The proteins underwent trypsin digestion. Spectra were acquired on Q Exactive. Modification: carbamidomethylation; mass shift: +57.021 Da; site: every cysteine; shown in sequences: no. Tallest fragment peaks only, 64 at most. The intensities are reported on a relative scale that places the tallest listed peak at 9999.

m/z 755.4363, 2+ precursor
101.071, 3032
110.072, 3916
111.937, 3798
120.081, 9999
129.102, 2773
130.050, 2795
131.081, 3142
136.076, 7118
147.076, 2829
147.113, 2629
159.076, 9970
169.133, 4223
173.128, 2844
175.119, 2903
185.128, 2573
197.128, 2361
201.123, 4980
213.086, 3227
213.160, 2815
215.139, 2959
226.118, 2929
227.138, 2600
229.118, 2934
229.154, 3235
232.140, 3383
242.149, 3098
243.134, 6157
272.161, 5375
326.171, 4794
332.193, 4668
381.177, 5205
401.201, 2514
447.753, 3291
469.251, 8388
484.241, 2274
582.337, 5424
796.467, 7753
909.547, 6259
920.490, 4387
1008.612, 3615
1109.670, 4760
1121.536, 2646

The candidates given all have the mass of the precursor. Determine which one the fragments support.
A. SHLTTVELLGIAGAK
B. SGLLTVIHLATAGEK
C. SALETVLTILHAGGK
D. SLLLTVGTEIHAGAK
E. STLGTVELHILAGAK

Answer: C
The b and y ion matches total 1 for A, 1 for B, 11 for C, 2 for D and 1 for E.

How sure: very strong
Fragment annotation:
imm(H)	110.072
y1-H2O	129.102
a2	131.081
y1	147.113
b2	159.076
int TV-CO	173.128
int AL	185.128
int LT-H2O	197.128
int TV	201.123
int VL	213.160
int LT	215.139
int LE	243.134
b3	272.161
y4	332.193
b4	401.201
y5	469.251
b5-H2O	484.241
y6	582.337
y8	796.467
y9	909.547
y10	1008.612
y11	1109.670